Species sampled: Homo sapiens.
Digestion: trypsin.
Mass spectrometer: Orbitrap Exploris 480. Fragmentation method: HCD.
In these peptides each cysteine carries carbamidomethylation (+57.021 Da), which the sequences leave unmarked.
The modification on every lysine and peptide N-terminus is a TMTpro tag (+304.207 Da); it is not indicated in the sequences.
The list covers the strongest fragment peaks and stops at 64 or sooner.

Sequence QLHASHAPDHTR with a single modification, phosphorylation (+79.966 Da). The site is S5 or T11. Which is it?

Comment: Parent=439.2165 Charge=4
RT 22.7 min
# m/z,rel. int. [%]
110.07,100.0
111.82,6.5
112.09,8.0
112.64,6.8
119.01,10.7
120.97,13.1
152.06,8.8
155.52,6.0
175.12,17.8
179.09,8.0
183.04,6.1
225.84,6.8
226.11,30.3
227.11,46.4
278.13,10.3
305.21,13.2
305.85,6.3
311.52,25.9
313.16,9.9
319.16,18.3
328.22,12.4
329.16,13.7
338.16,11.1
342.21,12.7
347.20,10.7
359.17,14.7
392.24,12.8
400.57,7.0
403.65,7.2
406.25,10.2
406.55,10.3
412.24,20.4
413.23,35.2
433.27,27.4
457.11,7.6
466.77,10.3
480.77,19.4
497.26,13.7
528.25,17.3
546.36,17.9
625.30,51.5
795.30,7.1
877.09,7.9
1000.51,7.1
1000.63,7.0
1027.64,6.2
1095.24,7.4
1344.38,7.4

The site of modification is S5; the peptide is QLHAS[+79.9663]HAPDHTR. Evidence: y3+ at 413.23, y4+ at 528.25 and y5+ at 625.30. Fits S5. Does not fit T11.

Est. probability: 0.99
Assignments:
110.07  imm. H
112.09  imm. R-NH3
175.12  y1+
305.21  tag ion
313.16  y5++
342.21  b3++
412.24  b5-H3PO4++
413.23  y3+
433.27  b1+
480.77  b6-H3PO4++
528.25  y4+
546.36  b2+
625.30  y5+